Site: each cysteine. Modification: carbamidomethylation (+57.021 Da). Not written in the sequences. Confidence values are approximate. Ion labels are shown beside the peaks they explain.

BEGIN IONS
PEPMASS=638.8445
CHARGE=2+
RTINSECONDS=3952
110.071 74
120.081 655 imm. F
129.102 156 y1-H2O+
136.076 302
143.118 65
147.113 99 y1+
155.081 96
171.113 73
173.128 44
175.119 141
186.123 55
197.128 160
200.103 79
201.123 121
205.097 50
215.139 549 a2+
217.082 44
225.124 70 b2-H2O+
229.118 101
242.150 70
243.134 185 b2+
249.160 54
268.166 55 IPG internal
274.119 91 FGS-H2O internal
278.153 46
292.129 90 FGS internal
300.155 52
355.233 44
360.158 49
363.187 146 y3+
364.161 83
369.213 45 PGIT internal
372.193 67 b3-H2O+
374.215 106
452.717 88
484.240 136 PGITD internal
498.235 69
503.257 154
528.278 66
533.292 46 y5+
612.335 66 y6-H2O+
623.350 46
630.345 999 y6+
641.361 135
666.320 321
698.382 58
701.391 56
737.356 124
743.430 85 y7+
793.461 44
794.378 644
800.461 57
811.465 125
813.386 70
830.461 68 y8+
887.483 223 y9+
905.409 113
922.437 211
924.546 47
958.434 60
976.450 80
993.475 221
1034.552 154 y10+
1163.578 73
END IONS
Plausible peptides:
  ELFGSIPGITDK - 99%
Formula: C58H93N13O19
Monoisotopic mass: 1275.6711 Da
Error: +2.6 ppm
Cleavages seen: 8 of 11
Order taken from the database: E1-L2, G8-I9, T10-D11
Apparently also in the isolation window: IGIASQALGIAQGAYEQAR (3+, m/z 639.68): b2+ 171.113, y1+ 175.119, b4+ 355.233, y3+ 374.215, y4+ 503.257, b7+ 641.361, y5+ 666.320, y6+ 737.356, y7+ 794.378, b9+ 811.465, y8+ 922.437, b10+ 924.546, y9+ 993.475, y11+ 1163.578

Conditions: Protease used: trypsin. Spectra were recorded on Orbitrap Exploris 480 using HCD fragmentation.